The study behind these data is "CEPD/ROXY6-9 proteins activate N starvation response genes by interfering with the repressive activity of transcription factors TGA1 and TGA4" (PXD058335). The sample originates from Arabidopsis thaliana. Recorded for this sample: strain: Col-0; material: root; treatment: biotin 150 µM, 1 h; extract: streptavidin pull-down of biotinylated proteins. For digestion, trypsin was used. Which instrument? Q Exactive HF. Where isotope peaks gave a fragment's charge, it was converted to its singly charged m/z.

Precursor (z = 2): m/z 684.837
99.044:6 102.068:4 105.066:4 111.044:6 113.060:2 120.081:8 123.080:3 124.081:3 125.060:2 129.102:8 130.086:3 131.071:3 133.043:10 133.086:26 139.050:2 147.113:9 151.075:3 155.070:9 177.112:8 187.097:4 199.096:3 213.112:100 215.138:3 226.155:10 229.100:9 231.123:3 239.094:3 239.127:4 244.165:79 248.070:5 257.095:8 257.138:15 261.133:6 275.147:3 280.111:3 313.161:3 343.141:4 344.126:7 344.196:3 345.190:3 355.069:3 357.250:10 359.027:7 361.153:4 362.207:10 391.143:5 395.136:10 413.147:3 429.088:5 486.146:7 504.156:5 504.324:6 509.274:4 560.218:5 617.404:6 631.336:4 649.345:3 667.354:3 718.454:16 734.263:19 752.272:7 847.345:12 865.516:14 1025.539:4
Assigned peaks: 244.165 y2, 734.263 b6-H2O, 718.454 y6, 865.516 y7, 847.345 b7-H2O, 133.043 immonium C(cam), 357.250 y3, 362.207 int FTI, 226.155 y2-H2O, 395.136 int SC[Carbamidomethyl]F, 147.113 y1, 229.100 a2, 120.081 immonium F, 129.102 y1-H2O, 257.095 b2, 486.146 b4-H2O, 344.126 b3, 752.272 b6, 504.324 y4, 617.404 y5, 248.070 int SC[Carbamidomethyl], 504.156 b4, 509.274 int FTIF, 1025.539 y8, 343.141 int LSC[Carbamidomethyl]-H2O, 361.153 int LSC[Carbamidomethyl], 215.138 int TI, 130.086 y1-NH3, 344.196 int FTI-H2O
Ranked matches:
1. C[Pyro-carbamidomethyl]LSC[Carbamidomethyl]FTIFIPK (confidence 0.75)
2. something unlisted (confidence 0.25)
Observed mass: 1367.659 Da